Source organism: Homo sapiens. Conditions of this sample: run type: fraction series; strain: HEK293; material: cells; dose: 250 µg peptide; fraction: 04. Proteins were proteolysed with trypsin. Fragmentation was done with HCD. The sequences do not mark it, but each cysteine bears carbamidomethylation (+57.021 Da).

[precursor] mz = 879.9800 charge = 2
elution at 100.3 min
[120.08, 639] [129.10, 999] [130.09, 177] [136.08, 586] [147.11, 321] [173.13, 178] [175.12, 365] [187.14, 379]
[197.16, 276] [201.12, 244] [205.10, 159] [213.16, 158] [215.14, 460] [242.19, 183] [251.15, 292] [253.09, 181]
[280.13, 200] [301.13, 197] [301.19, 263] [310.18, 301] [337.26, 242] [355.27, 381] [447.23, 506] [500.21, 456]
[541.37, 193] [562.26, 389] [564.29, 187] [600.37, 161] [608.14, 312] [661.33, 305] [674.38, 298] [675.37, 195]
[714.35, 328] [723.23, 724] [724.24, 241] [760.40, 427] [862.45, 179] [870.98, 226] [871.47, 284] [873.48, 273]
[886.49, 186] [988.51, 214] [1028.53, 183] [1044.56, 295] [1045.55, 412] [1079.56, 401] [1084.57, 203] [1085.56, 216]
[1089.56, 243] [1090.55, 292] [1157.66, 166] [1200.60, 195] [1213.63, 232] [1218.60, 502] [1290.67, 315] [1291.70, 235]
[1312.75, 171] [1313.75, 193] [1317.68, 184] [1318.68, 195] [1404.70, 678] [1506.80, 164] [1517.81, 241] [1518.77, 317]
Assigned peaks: {"147.11": "y1", "310.18": "y2", "447.23": "y3", "562.26": "y4", "661.33": "y5", "760.40": "y6", "873.48": "y7", "988.51": "y8", "1089.56": "y9", "1218.60": "y10", "1317.68": "y11", "1404.70": "y12", "1517.81": "y13", "242.19": "b2", "355.27": "b3", "541.37": "b5", "886.49": "b8", "1312.75": "b12", "129.10": "y1-H2O", "130.09": "y1-NH3", "1200.60": "y10-H2O", "337.26": "b3-H2O", "870.98": "precursor-H2O^2", "871.47": "precursor-NH3^2", "136.08": "imm(Y)", "1313.75": "b12 M+1", "1318.68": "y11 M+1"}
Proposed peptides:
- KLISVETDIVVDHYK (almost certain, 99%)
Mods: none
Elemental formula: C80H131N19O25
Calculated mass: 1757.9564 Da
Source protein: Heat shock protein 75 kDa, mitochondrial (TRAP1, Q12931)
Protein positions: 546-560
Species: Homo sapiens